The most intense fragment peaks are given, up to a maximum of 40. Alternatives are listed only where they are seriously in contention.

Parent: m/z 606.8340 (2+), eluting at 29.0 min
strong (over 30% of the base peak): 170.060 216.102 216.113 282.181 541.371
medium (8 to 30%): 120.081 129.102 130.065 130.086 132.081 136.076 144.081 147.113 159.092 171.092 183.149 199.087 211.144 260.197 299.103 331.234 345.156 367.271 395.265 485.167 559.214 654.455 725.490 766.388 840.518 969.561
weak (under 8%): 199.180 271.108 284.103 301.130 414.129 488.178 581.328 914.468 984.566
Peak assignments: 147.113 (y1 +K); 260.197 (y2 +L); 331.234 (y3 +A); 541.371 (y5 +PL); 654.455 (y6 +I); 725.490 (y7 +A); 840.518 (y8 +D); 969.561 (y9 +E); 488.178 (b3 +[Carbamidomethyl]-WED); 559.214 (b4 +A); 129.102 (y1-H2O); 130.086 (y1-NH3); 216.113 (a1); 345.156 (a2); 183.149 (int IP-CO); 211.144 (int IP); 282.181 (int AIP); 395.265 (int AIPL); 159.092 (W immonium)
Proposed peptide: [Carbamidomethyl]-WEDAIPLALK
Posterior probability: 90%
Modifications: carbamidomethylation on the N-terminus; Chemical formula: C57H89N13O16; Theoretical neutral mass: 1211.6550 Da; Mass error: -1.3 ppm; Matched intensity: 60%; Cleavages seen: 8 of 9; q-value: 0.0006; Protein's organism: Homo sapiens; Precursor neutral mass: 1211.653 Da

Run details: The sample was prepared from Homo sapiens. Conditions of this sample: material: sputum. Proteolytic enzyme: trypsin. Tandem mass spectra were obtained on Q Exactive HF.